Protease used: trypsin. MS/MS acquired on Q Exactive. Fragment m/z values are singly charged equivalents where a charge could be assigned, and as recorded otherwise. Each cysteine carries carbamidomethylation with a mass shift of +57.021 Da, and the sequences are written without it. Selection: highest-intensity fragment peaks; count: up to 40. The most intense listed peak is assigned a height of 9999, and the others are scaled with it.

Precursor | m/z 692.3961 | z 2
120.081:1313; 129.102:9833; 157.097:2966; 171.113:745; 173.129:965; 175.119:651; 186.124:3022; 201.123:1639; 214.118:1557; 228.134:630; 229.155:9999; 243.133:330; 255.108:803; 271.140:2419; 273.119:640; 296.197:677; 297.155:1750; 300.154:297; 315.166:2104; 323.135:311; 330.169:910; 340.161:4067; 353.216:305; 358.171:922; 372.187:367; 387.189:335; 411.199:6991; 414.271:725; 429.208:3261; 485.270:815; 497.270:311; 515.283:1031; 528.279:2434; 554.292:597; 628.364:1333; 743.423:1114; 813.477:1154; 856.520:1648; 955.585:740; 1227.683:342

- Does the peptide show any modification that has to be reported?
  Affirmative: carbamylation on the N-terminus.

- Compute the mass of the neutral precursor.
  1382.778 Da. Working: subtract the proton mass 1.00728 from the m/z, then multiply by 2.

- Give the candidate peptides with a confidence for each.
  (carb)-LGGSAVISLEGKPL - 0.90

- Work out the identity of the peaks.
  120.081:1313 none; 129.102:9833 a1; 157.097:2966 b1; 171.113:745 int AV; 173.129:965 int IS-CO; 175.119:651 none; 186.124:3022 a2; 201.123:1639 int IS; 214.118:1557 b2; 228.134:630 none; 229.155:9999 y2; 243.133:330 int LE; 255.108:803 none; 271.140:2419 b3; 273.119:640 int GGSA; 296.197:677 none; 297.155:1750 int EGK-H2O; 300.154:297 int LEG; 315.166:2104 int EGK; 323.135:311 none; 330.169:910 none; 340.161:4067 b4-H2O; 353.216:305 none; 358.171:922 b4; 372.187:367 none; 387.189:335 int SLEG; 411.199:6991 b5-H2O; 414.271:725 y4; 429.208:3261 b5; 485.270:815 none; 497.270:311 none; 515.283:1031 none; 528.279:2434 b6; 554.292:597 none; 628.364:1333 none; 743.423:1114 y7; 813.477:1154 none; 856.520:1648 y8; 955.585:740 y9; 1227.683:342 y13

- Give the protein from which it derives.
  Cofilin-1 (CFL1, P23528), residues 153 to 166.

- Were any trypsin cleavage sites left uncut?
  No missed cleavages.